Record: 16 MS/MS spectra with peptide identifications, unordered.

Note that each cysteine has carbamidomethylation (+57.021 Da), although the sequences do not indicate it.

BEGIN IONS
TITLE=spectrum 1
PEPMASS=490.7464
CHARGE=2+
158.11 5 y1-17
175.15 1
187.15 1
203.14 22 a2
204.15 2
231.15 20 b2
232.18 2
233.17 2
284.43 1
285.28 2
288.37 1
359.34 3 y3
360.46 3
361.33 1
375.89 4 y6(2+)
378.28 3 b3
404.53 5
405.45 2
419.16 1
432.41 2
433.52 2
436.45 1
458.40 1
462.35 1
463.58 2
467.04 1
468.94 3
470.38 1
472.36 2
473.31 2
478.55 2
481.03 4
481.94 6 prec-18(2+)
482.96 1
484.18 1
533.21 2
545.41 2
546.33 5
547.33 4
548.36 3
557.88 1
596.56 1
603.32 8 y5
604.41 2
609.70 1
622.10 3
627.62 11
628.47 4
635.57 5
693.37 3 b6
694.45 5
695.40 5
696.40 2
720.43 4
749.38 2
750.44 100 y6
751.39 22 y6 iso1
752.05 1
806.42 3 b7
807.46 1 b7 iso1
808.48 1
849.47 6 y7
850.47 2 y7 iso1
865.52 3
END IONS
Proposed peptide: MVFDEAIR (prob. 0.99)
Elemental formula: C43H69N11O13S

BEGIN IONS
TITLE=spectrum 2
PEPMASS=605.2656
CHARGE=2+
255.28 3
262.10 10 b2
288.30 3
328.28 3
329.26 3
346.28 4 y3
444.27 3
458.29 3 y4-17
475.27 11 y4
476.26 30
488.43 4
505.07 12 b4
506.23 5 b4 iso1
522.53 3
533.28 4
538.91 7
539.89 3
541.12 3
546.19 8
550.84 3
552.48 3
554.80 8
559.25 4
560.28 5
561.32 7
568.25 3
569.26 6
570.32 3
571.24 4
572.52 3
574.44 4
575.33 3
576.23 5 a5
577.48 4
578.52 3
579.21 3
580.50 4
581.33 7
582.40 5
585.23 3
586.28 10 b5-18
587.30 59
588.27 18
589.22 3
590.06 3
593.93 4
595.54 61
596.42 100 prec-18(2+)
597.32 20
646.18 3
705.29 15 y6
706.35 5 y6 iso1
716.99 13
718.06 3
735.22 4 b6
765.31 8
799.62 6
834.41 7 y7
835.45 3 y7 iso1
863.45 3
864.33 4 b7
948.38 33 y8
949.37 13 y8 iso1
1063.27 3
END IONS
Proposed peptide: TCNEVMEQAK (prob. 0.99)
Elemental formula: C47H80N14O19S2

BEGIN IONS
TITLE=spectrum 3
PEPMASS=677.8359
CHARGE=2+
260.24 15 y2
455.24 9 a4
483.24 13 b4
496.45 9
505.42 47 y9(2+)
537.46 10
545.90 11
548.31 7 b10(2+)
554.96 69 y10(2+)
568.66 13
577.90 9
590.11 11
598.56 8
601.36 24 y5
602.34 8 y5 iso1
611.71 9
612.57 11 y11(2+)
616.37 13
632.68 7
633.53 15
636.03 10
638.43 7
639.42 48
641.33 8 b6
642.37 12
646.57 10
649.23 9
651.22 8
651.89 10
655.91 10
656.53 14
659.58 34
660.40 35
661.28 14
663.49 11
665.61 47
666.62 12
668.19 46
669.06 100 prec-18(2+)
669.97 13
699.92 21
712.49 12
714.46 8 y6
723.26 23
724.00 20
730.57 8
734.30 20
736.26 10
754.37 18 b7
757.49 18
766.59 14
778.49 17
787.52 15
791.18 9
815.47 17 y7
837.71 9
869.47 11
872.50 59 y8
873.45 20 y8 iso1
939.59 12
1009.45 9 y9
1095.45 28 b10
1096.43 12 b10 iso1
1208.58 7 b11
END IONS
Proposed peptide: MDVHGTLPEDLK (prob. 0.99)
Elemental formula: C58H95N15O20S

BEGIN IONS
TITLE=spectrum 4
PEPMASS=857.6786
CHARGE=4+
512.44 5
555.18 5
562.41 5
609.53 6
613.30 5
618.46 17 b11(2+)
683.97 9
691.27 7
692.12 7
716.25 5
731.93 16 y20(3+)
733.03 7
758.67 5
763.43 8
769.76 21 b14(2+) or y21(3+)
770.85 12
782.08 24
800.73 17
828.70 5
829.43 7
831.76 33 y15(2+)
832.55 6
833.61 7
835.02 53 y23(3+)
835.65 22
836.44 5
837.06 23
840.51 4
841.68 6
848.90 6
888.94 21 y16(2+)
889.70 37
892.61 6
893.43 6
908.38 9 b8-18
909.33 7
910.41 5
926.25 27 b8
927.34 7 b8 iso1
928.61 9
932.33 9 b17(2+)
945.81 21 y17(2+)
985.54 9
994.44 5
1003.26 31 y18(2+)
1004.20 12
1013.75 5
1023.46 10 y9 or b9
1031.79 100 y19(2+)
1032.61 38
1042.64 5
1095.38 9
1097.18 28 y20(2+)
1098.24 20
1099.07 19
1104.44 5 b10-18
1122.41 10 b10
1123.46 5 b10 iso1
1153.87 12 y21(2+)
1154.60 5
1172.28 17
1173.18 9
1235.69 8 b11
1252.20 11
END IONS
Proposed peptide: QYSPSEAYPVLMGDIDPSLNLNAHIIHAFSK (prob. 0.90)
Elemental formula: C155H235N39O47S

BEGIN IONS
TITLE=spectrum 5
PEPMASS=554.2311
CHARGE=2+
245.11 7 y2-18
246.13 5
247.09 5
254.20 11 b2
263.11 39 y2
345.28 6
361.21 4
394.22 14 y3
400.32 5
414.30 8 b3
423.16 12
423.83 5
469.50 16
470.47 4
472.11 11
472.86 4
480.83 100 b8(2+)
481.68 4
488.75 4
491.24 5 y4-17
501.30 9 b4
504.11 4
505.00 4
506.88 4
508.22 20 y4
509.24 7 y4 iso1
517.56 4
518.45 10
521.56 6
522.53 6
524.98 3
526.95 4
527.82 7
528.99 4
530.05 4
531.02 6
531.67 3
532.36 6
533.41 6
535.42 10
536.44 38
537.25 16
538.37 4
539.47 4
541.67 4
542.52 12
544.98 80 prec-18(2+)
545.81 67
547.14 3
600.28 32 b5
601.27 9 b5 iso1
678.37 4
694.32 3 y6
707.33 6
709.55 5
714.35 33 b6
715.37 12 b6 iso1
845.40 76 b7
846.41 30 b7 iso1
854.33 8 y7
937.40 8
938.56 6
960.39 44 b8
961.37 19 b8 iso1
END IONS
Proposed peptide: RPCSVNMDE (prob. 0.99)
Elemental formula: C42H70N14O17S2

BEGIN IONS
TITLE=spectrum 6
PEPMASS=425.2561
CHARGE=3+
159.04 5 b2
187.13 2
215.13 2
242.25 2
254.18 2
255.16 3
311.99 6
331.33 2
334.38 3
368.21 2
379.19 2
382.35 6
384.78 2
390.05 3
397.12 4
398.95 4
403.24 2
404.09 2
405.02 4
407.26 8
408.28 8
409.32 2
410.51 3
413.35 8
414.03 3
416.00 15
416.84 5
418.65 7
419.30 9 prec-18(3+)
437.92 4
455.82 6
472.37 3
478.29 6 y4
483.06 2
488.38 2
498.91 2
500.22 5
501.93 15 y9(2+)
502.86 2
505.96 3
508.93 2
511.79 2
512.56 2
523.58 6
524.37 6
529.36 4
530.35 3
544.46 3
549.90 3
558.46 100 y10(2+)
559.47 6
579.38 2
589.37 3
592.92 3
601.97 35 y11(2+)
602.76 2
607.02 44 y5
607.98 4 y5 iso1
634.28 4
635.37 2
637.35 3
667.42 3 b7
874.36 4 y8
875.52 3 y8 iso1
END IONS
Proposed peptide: ASLKPGLEFALK (prob. 0.99)
Elemental formula: C60H100N14O16

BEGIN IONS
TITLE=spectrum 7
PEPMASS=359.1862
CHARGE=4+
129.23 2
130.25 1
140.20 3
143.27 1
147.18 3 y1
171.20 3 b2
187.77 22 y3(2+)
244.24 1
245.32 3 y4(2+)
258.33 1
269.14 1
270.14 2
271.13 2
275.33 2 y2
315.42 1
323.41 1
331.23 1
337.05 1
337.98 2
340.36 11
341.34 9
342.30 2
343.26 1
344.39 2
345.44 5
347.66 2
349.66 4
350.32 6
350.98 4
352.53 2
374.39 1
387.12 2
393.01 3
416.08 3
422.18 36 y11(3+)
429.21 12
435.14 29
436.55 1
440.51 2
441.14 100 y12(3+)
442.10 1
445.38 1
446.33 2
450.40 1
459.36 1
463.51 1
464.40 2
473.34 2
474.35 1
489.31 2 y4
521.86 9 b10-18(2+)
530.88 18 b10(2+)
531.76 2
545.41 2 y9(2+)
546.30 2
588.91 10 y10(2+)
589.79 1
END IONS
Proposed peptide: LGSSERDAEDVKK (prob. 0.99)
Elemental formula: C58H100N18O24

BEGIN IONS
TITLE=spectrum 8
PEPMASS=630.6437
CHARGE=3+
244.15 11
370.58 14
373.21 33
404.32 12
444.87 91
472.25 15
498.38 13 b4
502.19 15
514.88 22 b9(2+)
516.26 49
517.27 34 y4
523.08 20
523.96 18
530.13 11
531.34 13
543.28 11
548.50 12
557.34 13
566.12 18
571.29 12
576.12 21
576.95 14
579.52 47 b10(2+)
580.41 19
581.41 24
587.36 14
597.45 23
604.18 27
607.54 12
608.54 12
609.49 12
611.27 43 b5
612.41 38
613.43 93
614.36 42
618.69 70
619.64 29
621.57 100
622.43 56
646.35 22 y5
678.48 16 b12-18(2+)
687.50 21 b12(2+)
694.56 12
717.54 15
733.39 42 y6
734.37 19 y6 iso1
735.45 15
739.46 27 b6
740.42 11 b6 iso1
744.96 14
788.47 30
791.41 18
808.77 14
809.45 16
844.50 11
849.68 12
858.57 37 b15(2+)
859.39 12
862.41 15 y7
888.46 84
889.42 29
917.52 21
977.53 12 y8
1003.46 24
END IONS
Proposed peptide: KQQLLQSSDESEDQVR (prob. 0.99)
Elemental formula: C76H128N24O32

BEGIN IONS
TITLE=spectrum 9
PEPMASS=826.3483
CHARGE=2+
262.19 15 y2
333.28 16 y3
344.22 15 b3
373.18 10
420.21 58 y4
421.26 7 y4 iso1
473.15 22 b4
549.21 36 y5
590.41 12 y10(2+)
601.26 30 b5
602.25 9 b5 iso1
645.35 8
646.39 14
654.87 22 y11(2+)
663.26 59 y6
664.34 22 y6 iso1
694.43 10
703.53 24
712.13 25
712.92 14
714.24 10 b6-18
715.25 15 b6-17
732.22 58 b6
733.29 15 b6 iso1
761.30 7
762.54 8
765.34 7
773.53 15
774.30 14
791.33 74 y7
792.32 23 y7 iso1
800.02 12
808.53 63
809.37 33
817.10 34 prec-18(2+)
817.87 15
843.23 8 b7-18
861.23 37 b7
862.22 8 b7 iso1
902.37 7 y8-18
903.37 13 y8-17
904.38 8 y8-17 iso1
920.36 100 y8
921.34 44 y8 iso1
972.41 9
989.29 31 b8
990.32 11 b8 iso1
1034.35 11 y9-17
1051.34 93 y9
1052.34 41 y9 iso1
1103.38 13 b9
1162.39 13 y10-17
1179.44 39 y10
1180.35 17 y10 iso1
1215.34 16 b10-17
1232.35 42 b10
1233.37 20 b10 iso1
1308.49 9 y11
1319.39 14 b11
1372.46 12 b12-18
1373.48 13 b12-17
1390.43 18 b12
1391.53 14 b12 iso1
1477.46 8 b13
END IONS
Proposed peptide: DLDEQMEQNESASR (prob. 0.99)
Elemental formula: C63H102N20O30S

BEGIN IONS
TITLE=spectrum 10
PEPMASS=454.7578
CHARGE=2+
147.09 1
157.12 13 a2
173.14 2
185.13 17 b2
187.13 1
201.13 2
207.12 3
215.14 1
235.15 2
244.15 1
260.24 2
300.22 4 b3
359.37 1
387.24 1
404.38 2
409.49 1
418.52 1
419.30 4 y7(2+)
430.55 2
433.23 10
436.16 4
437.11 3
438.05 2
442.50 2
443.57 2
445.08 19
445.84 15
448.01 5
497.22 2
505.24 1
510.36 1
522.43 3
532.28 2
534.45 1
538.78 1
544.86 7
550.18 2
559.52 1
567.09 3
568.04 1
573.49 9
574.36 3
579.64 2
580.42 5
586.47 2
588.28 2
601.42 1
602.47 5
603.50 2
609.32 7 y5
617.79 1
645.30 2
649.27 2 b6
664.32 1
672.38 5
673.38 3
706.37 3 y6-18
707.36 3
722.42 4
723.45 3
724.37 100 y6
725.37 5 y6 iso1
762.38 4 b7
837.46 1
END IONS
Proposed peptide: ALDSYVIK (prob. 0.99)
Elemental formula: C42H69N9O13

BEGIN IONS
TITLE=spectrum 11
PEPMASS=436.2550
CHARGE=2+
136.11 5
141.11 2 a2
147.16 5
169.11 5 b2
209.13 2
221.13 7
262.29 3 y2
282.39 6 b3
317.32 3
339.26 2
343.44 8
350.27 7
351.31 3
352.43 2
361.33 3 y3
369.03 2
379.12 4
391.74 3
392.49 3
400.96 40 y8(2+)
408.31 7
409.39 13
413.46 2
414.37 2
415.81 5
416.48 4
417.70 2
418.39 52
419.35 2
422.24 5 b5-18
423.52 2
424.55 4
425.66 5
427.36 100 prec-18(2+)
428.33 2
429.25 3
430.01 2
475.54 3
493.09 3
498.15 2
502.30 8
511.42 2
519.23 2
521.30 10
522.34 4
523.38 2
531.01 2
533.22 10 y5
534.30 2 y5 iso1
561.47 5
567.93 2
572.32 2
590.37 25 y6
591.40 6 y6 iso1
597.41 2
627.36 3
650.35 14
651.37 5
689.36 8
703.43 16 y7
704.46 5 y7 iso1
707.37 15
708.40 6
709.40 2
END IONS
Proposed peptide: APLGTAVSR (prob. 0.98)
Elemental formula: C37H66N12O12

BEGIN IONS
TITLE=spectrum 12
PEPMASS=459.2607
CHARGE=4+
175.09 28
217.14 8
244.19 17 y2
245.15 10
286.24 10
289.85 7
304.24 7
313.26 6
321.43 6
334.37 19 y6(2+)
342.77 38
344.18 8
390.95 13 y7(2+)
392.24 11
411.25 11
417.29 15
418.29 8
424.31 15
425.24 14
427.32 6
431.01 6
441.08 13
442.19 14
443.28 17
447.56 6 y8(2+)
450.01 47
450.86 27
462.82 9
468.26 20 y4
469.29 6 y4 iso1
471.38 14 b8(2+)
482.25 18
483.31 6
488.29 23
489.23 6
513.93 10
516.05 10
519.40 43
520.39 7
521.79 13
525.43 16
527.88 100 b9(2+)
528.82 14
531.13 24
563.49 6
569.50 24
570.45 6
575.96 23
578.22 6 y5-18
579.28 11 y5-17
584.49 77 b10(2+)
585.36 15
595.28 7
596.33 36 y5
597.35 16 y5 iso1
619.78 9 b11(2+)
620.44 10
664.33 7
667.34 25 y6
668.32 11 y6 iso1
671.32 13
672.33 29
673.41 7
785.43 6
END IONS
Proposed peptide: KLREDIDALLAQSHPK (prob. 0.99)
Elemental formula: C80H136N24O25

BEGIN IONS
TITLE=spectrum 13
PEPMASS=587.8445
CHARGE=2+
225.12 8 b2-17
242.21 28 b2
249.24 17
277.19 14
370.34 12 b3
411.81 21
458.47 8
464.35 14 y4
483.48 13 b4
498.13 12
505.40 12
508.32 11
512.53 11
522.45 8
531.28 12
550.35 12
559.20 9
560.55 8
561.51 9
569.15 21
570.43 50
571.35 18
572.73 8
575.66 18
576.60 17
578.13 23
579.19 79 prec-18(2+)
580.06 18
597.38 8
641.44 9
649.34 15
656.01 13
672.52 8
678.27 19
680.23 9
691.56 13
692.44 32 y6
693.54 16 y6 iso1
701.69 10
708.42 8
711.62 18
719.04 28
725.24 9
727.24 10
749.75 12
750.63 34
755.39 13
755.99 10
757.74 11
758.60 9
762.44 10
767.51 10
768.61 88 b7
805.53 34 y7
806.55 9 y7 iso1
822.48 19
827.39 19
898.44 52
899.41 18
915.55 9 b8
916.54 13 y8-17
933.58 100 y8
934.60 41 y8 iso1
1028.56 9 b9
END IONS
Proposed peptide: LQQLLDGFIK (prob. 0.99)
Elemental formula: C55H91N13O15

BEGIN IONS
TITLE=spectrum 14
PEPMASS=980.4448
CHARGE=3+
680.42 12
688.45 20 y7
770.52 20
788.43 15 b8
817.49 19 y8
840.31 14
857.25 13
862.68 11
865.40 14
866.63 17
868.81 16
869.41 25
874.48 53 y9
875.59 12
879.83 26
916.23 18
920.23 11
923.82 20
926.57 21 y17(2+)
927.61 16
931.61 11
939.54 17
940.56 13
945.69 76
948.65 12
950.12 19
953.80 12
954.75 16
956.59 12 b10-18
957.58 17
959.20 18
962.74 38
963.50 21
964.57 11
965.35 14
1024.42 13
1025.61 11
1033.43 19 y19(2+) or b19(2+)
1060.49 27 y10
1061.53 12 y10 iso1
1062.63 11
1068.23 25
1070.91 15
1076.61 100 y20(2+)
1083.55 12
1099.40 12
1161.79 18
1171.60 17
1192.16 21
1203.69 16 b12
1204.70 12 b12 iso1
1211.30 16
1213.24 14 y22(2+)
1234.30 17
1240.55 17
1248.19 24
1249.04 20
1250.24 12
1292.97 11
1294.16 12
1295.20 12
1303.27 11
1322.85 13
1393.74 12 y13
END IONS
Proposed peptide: GVSSIACISVNDPFVM[Oxidation]DAWGENQGANGK (prob. 0.90)
Elemental formula: C124H191N35O44S2

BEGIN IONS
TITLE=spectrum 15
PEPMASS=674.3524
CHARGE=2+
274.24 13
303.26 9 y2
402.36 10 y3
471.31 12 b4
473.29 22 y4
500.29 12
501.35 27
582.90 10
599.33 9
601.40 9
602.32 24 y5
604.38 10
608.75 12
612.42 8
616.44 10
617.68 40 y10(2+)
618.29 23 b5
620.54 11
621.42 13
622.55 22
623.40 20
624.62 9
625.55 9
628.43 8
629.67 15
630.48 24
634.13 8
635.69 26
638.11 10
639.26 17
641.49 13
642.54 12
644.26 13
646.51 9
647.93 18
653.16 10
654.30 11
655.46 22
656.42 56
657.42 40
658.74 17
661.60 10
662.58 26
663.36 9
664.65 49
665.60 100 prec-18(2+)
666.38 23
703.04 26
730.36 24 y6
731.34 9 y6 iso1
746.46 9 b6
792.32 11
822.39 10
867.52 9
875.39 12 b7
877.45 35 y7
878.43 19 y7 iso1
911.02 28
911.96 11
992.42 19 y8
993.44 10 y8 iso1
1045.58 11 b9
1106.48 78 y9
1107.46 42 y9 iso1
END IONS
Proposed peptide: LKNDFQEAVQR (prob. 0.99)
Elemental formula: C58H94N18O19

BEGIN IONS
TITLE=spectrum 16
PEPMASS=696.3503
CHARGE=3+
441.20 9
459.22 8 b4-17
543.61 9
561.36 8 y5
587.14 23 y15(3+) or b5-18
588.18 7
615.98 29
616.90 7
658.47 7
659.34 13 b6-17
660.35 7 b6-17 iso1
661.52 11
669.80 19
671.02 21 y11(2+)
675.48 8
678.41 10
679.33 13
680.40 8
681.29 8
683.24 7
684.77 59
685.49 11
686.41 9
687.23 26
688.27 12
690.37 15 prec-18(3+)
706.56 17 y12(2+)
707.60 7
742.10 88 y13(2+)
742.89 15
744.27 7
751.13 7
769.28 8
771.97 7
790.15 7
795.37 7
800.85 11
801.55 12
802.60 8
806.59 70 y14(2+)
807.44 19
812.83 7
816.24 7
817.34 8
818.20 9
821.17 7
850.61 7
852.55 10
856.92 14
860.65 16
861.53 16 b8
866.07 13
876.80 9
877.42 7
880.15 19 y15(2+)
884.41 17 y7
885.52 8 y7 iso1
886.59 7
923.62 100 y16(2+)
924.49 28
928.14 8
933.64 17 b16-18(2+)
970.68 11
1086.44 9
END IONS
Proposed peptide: QISFEAANNEVWHMLIGK (prob. 0.99)
Elemental formula: C94H143N25O27S

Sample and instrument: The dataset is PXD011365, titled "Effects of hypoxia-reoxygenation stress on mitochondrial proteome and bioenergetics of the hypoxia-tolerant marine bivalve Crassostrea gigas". The sample was sourced from Magallana gigas. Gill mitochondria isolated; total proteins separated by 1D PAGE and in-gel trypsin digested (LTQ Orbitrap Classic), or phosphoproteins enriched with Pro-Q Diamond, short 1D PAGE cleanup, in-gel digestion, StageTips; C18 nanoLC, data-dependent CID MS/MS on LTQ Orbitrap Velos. Digestion was done with trypsin. Low-resolution MS/MS; allow 0.5 m/z on fragment masses.